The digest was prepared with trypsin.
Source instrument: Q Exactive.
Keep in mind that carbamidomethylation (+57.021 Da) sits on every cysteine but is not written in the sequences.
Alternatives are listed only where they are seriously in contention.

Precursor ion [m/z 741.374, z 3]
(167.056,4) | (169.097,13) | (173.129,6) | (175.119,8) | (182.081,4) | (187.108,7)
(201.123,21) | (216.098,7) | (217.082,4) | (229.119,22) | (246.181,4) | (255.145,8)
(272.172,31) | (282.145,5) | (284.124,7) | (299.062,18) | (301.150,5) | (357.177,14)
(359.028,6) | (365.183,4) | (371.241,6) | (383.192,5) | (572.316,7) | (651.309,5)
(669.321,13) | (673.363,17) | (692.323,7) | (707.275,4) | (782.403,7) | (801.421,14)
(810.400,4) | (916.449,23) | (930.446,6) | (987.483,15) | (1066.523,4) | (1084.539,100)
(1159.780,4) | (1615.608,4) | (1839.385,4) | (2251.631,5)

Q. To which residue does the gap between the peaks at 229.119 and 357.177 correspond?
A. That is a gap of 128.058, so it matches glutamine (Q) (residue mass 128.059).

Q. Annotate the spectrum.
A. 175.119 y1 +R, 272.172 y2 +P, 371.241 y3 +V, 572.316 y5 +SN, 673.363 y6 +T, 801.421 y7 +Q, 916.449 y8 +D, 987.483 y9 +A, 1084.539 y10 +P, 229.119 b2 +VE, 357.177 b3 +Q, 810.400 b8, 255.145 y2-NH3, 1066.523 y10-H2O, 201.123 a2, 782.403 a8, 169.097 int PA, 216.098 int SQ, 282.145 int PPS, 284.124 int PAD, 301.150 int SNV, 383.192 int PPST

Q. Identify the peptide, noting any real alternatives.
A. VEQPPSTASQLPADQTSNVPR
Posterior probability: 99%

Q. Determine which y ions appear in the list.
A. y1, y2, y3, y5, y6, y7, y8, y9 and y10.

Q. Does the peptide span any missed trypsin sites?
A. No missed sites.